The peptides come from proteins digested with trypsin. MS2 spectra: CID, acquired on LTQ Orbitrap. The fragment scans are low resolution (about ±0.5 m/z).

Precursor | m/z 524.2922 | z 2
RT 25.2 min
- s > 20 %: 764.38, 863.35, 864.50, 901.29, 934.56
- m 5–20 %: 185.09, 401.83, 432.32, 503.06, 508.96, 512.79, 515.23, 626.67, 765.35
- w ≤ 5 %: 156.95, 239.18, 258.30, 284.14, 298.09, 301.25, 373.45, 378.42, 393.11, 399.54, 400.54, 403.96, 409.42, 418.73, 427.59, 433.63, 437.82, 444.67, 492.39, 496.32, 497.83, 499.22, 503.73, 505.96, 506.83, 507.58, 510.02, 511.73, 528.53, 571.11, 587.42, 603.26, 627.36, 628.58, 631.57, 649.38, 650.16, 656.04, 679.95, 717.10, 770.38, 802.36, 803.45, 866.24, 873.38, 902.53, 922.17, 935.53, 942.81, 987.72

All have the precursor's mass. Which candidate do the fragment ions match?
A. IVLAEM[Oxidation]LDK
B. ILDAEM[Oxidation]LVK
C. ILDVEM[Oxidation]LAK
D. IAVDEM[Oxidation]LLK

IAVDEM[Oxidation]LLK, candidate D.

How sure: near certain, 99%
Marked peaks: y3 at 373.45, y5 at 649.38, y6 at 764.38, y7 at 863.35, y7(2+) at 432.32, y8 at 934.56, b2 at 185.09, b3 at 284.14, b8 at 901.29, b7-18 at 770.38, a2 at 156.95, precursor-18(2+) at 515.23, y6+i at 765.35, y7+i at 864.50, y8+i at 935.53